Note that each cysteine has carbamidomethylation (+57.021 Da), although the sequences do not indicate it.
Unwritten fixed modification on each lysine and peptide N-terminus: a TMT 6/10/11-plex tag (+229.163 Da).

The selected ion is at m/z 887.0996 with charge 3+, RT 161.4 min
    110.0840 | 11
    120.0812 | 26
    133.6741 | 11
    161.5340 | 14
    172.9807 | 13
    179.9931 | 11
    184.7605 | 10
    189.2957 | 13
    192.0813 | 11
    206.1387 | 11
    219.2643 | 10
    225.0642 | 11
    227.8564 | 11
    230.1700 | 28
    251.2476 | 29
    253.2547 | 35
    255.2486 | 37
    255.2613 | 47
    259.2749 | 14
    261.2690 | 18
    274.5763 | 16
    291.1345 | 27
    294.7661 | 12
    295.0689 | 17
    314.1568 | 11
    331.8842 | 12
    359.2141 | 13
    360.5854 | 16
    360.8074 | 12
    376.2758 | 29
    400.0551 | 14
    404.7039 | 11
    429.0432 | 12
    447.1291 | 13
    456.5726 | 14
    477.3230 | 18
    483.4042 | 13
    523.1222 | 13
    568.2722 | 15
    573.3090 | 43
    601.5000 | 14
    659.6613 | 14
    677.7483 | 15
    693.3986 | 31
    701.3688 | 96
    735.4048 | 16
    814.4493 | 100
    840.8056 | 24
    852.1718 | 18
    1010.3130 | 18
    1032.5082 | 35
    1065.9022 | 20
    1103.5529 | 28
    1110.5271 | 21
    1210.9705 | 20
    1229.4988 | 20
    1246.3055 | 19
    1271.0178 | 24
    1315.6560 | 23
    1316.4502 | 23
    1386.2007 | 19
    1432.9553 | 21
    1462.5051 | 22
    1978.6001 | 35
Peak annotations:
376.28	y1
477.32	y2
693.40	y4
359.21	b1
573.31	b3
701.37	b4
814.45	b5
1103.55	b8
120.08	imm(F)
230.17	cleaved tag
First choice: EVDQLMSAFENENTESETK
Conf.: 0.99
Calculated monoisotopic mass: 2658.2736 Da
Mass error: +1.3 ppm
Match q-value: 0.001
From protein: Reticulon-like protein (MGAL_10B026016, A0A8B6EAE0)
Species: Mytilus galloprovincialis
Neutral mass: 2658.277 Da
Order taken from the database: V2-D3, M6-A8, F9-E15, S16-E17

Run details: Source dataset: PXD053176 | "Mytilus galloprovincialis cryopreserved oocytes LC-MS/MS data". Source species: Mytilus galloprovincialis. Protein extraction, acetone precipitation, TCEP reduction, iodoacetamide alkylation, trypsin digestion, TMT10plex labelling, multiplexing and pre-fractionation into 8 fractions; LC-ESI-MS/MS on an LTQ Orbitrap Elite. Sample details: material: oocytes; multiplexed conditions: seawater control, DMSO 1.5 M, ethylene glycol 1.5 M, each cryoprotectant with flash freezing or monitored slow freezing; fraction: 1. Digestion of the proteins employed trypsin. Acquisition was done on LTQ Orbitrap Elite.